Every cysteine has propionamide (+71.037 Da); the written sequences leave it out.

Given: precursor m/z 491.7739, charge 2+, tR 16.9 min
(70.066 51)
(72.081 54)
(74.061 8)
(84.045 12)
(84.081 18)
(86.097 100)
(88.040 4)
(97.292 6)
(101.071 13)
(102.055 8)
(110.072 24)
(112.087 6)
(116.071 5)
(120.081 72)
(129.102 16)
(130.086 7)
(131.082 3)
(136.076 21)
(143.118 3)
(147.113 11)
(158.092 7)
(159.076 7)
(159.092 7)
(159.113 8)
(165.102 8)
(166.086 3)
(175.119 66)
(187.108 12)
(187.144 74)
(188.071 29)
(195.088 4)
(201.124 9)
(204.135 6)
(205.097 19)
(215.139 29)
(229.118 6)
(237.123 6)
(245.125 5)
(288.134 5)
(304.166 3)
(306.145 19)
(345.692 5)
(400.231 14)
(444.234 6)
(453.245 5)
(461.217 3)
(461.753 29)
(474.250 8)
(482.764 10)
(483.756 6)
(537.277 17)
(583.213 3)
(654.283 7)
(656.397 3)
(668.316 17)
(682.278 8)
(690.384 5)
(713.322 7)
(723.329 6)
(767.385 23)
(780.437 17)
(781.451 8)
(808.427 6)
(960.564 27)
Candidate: no confident match
Measured neutral mass: 981.533 Da

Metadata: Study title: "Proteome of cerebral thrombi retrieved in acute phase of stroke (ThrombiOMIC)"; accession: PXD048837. Biological source: Homo sapiens. Recorded for this sample: material: cerebral thrombus; clinical group: acute ischemic stroke with large vessel occlusion; treatment: mechanical thrombectomy; extract: gel portion 130-40 kDa, in-gel tryptic digest. The protease here was trypsin. Spectra from Q Exactive, fragmentation method HCD.